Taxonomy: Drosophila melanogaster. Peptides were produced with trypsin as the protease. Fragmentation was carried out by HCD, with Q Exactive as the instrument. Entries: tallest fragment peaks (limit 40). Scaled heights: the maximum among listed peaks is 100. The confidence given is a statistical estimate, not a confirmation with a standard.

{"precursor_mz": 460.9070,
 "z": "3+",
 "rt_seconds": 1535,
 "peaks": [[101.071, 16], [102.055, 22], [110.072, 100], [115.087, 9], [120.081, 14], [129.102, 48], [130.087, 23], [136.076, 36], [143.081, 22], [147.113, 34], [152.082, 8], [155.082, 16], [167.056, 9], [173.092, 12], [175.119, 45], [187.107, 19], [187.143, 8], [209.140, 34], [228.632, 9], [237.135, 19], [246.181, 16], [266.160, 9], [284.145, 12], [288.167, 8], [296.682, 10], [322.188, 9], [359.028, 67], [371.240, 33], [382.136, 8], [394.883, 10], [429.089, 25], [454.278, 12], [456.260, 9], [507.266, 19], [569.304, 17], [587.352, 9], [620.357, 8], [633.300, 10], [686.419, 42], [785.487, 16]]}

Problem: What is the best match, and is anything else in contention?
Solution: IAHGQLQDM[+15.9949]PVR [very high]

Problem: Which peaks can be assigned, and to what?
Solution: [(175.119, "y1"), (371.240, "y3"), (633.300, "y5"), (322.188, "b3"), (507.266, "b5"), (620.357, "b6"), (454.278, "y4-CH4SO"), (569.304, "y5-CH4SO"), (101.071, "immonium Q"), (110.072, "immonium H")]